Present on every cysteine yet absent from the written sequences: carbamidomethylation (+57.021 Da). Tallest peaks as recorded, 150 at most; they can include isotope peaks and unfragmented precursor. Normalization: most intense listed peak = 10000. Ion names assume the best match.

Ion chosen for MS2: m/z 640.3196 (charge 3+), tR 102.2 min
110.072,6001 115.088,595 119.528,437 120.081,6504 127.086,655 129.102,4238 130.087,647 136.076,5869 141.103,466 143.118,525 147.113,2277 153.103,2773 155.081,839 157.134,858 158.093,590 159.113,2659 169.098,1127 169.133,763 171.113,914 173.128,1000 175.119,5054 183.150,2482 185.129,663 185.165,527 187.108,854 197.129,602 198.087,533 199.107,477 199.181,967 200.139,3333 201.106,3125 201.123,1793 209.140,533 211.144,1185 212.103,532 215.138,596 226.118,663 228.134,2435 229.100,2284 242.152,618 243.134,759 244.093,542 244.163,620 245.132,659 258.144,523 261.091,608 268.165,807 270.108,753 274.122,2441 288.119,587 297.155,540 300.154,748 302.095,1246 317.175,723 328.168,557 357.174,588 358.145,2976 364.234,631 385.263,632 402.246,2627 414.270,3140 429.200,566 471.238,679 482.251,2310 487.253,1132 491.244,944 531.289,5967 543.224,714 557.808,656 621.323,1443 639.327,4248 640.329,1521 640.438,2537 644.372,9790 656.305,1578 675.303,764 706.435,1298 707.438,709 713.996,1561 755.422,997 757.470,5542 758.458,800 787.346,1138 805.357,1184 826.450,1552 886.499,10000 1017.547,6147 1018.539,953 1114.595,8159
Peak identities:
m/z 175.12: y1
m/z 402.25: y3
m/z 531.29: y4
m/z 644.37: y5
m/z 886.50: y7
m/z 1017.55: y8
m/z 1114.60: y9
m/z 274.12: b2
m/z 805.36: b7
m/z 158.09: y1-NH3
m/z 656.31: b6-H2O
m/z 787.35: b7-H2O
m/z 270.11: GET-H2O internal
m/z 288.12: GET internal
m/z 300.15: IGE internal
m/z 357.17: IEN internal
m/z 358.15: PME internal
Peptide candidates:
  ICIGETMPMELIENLR, probability 99%
Theoretical neutral mass: 1917.9362 Da
Error: +0.4 ppm
Share of listed intensity explained: 36%
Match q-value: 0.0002
Neutral mass: 1917.937 Da
Order not fixed by the main ion series: I1-C2, I3-M7, E10-L11, N14-L15

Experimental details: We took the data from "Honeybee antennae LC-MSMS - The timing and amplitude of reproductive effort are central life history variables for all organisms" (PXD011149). The sample was obtained from Apis mellifera. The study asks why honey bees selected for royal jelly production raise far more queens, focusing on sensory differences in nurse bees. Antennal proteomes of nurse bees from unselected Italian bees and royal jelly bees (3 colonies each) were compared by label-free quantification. Proteolytic enzyme: trypsin. Data were collected on Q Exactive.